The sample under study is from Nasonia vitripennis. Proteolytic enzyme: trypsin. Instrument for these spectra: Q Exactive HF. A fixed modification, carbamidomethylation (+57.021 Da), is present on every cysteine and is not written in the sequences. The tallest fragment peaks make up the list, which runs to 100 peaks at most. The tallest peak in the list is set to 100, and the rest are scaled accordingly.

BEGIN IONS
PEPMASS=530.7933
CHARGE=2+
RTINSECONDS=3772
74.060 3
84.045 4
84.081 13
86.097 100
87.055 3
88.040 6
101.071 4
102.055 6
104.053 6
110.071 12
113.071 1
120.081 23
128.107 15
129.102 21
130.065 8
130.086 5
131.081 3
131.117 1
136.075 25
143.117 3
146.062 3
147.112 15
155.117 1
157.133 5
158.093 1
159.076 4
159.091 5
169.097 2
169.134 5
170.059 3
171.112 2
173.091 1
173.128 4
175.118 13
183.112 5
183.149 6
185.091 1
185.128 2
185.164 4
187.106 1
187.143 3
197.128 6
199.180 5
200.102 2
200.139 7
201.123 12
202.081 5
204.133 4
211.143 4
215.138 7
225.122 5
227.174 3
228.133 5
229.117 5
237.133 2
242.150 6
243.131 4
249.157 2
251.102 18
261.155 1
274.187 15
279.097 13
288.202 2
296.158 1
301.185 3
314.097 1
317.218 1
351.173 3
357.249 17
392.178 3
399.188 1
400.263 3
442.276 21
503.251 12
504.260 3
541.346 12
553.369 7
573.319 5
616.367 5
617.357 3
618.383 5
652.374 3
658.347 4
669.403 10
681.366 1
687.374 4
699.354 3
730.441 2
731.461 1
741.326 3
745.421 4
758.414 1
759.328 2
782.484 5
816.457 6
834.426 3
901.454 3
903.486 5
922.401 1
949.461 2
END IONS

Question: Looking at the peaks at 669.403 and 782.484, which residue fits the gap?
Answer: The separation is 113.081, consistent with leucine or isoleucine (L/I) at residue mass 113.084.

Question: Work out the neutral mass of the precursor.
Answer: 1059.572 Da, i.e. (m/z − 1.00728) × 2.

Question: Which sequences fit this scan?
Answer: DYLQVPIGR
How sure: confident, 99%

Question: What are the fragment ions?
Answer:
84.045 → Imm-Q-NH3
86.097 → Imm-L/I
88.040 → a1+
101.071 → Imm-Q
136.075 → Imm-Y
158.093 → y1-NH3+
175.118 → y1+
251.102 → a2+
279.097 → b2+
392.178 → b3+
442.276 → y4+
541.346 → y5+
652.374 → y6-NH3+
669.403 → y6+
782.484 → y7+

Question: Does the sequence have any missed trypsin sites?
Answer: Zero missed sites.

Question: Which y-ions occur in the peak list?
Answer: y1, y4, y5, y6 and y7.

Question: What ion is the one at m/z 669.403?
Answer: You are looking at y6+ at m/z 669.403, which corresponds to the last 6 residues (QVPIGR), charge 1+.

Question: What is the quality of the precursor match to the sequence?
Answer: m/z calculated: 530.7929. Resulting error: +0.7 ppm.